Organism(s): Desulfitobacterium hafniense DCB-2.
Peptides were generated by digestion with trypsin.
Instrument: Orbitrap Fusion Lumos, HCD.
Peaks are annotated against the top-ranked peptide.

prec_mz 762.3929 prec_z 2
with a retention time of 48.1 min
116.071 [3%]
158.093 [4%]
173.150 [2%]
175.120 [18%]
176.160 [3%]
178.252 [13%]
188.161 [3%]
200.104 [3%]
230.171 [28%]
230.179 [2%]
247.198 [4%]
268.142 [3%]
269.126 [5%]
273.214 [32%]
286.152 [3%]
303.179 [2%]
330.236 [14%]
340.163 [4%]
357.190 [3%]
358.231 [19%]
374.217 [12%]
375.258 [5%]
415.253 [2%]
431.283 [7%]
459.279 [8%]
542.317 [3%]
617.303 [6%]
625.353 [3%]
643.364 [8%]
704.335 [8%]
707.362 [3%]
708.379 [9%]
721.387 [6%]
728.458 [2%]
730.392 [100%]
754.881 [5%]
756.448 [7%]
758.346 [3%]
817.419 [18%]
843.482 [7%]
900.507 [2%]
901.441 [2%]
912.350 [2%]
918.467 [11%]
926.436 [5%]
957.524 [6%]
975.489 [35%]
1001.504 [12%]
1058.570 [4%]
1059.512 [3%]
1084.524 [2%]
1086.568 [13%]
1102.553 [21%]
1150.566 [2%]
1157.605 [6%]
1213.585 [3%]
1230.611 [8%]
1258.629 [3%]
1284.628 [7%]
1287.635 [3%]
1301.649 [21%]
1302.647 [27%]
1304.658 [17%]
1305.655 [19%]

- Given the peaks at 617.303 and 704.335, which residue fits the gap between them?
  The gap equals 87.032 and corresponds to serine (S), which has a residue mass of 87.032.

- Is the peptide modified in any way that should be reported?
  Yes. Mods: a TMT 6/10/11-plex tag on the N-terminus and oxidation on M3.

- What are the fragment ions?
  175.12	y1
303.18	y2
374.22	y3
617.30	y6
704.34	y7
817.42	y8
918.47	y9
358.23	b1
459.28	b2
707.36	b4
1150.57	b9
158.09	y1-NH3
286.15	y2-NH3
357.19	y3-NH3
901.44	y9-NH3
1001.50	y10-CH4SO
1102.55	y11-CH4SO
542.32	b3-CH4SO
643.36	b4-CH4SO
756.45	b5-CH4SO
843.48	b6-CH4SO
900.51	b7-CH4SO
957.52	b8-CH4SO
1086.57	b9-CH4SO
1157.61	b10-CH4SO
330.24	a1
431.28	a2
730.39	parent-CH4SO++
230.17	whole tag

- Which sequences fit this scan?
  [TMT6plex]-QTM[Oxidation]TLSGGEAQR, very high

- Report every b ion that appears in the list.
  b1, b2, b4 and b9.

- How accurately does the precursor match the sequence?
  The error is +6.6 ppm, given a calculated m/z of 762.3879.

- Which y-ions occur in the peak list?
  y1, y2, y3, y6, y7, y8 and y9.

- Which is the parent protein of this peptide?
  UvrABC system protein A (Dhaf_2265, B8FST5), residues 375 to 386.